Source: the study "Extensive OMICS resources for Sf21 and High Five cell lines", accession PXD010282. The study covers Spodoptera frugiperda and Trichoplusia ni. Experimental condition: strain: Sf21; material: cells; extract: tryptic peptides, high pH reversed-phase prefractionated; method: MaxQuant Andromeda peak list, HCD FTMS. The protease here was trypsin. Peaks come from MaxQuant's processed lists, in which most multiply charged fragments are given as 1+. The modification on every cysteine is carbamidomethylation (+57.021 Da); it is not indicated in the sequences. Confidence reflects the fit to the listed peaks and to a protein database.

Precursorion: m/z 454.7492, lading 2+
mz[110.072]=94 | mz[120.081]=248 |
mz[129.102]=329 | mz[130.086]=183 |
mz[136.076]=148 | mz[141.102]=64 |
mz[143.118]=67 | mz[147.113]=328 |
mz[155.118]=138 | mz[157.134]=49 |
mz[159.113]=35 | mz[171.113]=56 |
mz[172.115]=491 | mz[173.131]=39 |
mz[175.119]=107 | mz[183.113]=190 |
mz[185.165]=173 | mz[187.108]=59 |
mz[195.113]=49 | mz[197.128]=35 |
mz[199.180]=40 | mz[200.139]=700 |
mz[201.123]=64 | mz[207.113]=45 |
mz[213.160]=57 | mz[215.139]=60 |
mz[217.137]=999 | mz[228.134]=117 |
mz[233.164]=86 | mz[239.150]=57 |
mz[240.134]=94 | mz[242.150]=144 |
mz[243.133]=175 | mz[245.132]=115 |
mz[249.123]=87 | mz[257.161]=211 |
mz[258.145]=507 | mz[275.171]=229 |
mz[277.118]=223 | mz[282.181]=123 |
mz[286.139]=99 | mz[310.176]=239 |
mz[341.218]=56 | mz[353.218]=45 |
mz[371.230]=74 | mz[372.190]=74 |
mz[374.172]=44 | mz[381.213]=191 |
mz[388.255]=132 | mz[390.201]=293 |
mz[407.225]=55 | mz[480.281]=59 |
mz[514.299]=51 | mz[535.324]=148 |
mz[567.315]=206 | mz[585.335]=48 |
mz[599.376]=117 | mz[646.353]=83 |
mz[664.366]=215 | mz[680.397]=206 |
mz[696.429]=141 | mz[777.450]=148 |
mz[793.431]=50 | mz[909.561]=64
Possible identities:
- MLEFIQK: 0.85
- MIEFIQK: 0.15
Modified residues: none | Precursor error: +0.1 ppm | Cleavages seen: 6 of 6 | Order not shown by the fragments: none
Assignments, taking the likeliest candidate: y1 (147.113) | y2 (275.171) | y3 (388.255) | y4 (535.324) | y5 (664.366) | y6 (777.450) | b2 (245.132) | b3 (374.172) | y1-H2O (129.102) | y1-NH3 (130.086) | y2-H2O (257.161) | y2-NH3 (258.145) | y3-NH3 (371.230) | y5-H2O (646.353) | a2 (217.137) | int LEF-H2O (372.190) | int LEF (390.201) | F immonium (120.081)